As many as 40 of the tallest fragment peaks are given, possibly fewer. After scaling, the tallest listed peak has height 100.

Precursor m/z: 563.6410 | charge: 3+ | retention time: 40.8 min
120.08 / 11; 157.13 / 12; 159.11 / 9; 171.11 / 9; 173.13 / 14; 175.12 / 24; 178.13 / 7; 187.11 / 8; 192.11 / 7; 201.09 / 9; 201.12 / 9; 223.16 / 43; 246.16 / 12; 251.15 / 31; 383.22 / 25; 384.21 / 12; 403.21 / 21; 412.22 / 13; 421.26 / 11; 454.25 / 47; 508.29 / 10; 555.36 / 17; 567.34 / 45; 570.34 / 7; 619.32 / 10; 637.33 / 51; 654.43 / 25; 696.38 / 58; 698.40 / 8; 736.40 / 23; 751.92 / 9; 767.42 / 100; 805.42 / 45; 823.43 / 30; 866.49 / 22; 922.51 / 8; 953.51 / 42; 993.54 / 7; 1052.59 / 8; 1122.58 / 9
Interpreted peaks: 175.12 is y1 +R, 246.16 is y2 +A, 383.22 is y3 +H, 192.11 is y3(2+), 454.25 is y4 +A, 567.34 is y5 +L, 696.38 is y6 +E, 767.42 is y7 +A, 384.21 is y7(2+), 866.49 is y8 +V, 953.51 is y9 +S, 1052.59 is y10 +V, 251.15 is b2 +HI, 421.26 is b4 +GL, 508.29 is b5 +S, 637.33 is b6 +E, 736.40 is b7 +V, 823.43 is b8 +S, 412.22 is b8(2+), 922.51 is b9 +V, 993.54 is b10 +A, 1122.58 is b11 +E, 619.32 is b6-18, 805.42 is b8-18, 403.21 is b8-18(2+), 223.16 is a2, 159.11 is internal VS-28, 171.11 is internal IG, 173.13 is internal LS-28, 187.11 is internal VS, 201.09 is internal AE, 201.12 is internal LS
Interpretation: HIGLSEVSVAELAHAR (confidence 99%)
Chemical formula: C73H121N23O23
Monoisotopic mass: 1687.9006 Da
Precursor mass error: +0.4 ppm
Explained intensity: 89%
Source protein: Oxidoreductase, NAD(P)-binding domain (FRAAL1839, Q0RPP1)
Protein positions: 171-186
Neutral mass: 1687.901 Da

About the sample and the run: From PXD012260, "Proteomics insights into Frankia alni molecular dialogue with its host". The biological source of the sample is Frankia alni ACN14a. Conditions of this sample: strain: ACN14a. Proteins were subjected to digestion with trypsin. Recorded on Q Exactive.